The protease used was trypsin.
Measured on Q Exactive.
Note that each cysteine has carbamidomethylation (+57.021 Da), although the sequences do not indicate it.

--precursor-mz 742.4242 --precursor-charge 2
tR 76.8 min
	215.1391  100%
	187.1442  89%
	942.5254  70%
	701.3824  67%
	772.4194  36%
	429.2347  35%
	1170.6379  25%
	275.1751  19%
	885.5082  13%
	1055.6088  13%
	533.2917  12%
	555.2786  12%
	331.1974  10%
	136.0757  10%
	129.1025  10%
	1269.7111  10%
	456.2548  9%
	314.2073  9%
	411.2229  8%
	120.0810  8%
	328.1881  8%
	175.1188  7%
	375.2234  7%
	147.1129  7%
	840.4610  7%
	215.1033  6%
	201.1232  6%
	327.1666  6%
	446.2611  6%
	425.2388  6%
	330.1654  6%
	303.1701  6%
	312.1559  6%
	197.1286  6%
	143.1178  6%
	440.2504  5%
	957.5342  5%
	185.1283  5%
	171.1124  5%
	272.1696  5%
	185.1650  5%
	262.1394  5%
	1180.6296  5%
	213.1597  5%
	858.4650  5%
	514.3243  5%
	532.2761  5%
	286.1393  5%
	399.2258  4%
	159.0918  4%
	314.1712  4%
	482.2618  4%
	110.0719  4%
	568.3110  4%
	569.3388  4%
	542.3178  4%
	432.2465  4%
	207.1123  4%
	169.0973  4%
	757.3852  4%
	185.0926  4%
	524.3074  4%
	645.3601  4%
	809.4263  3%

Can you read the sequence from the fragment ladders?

Precursor m/z = 742.4242, charge = 2+, neutral mass = 1482.834 Da.

y series | from C-terminus | start H2O + H+ (19.018):
y1 147.1129: +128.0951 = K
y2 262.1394: +115.0265 = D
y3 375.2234: +113.0840 = L/I
y4 446.2611: +71.0377 = A
y5 533.2917: +87.0306 = S
y7 701.3824: +168.0907 = possibly A + P
y8 772.4194: +71.0370 = A
y9 885.5082: +113.0888 = L/I
y10 942.5254: +57.0172 = G
y11 1055.6088: +113.0834 = L/I
y12 1170.6379: +115.0291 = D
y13 1269.7111: +99.0732 = V
What is left from the last y ion to MH+: 214.13 = possibly L/I + T

The b-ion series, read from the N-terminus, with a start of 1.007 (one proton):
b2 215.1391: +214.1318 = possibly L/I + T
b3 314.2073: +99.0682 = V
b4 429.2347: +115.0274 = D
b5 542.3178: +113.0831 = L/I

Sequence with mass gaps: [214.1318 Da]VDLGLA[168.0907 Da]SALDK. I and L are not distinguished.

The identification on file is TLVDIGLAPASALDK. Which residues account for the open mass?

Gap 214.1318 -> TL (214.132)
Gap 168.0907 -> PA (168.090)
The whole peptide comes to 1482.829 Da, against 1482.834 measured.

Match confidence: confident, 99%
Explained peaks: y1-H2O 129.10, IG-CO internal 143.12, y1 147.11, AP internal 169.10, IG internal 171.11, LA internal 185.13, LV-CO internal 185.17, a2 187.14, b2-H2O 197.13, LV internal 213.16, VD internal 215.10, b2 215.14, y2 262.14, DIG internal 286.14, b3 314.21, APAS internal 327.17, LVD internal 328.19, y3 375.22, DIGL internal 399.23, b4-H2O 411.22, b4 429.23, PASAL internal 440.25, y4 446.26, a5 514.32, b5-H2O 524.31, y5 533.29, b5 542.32, PASALD internal 555.28, y7 701.38, y8 772.42, y9 885.51, y10 942.53, y11 1055.61, y12 1170.64, y13 1269.71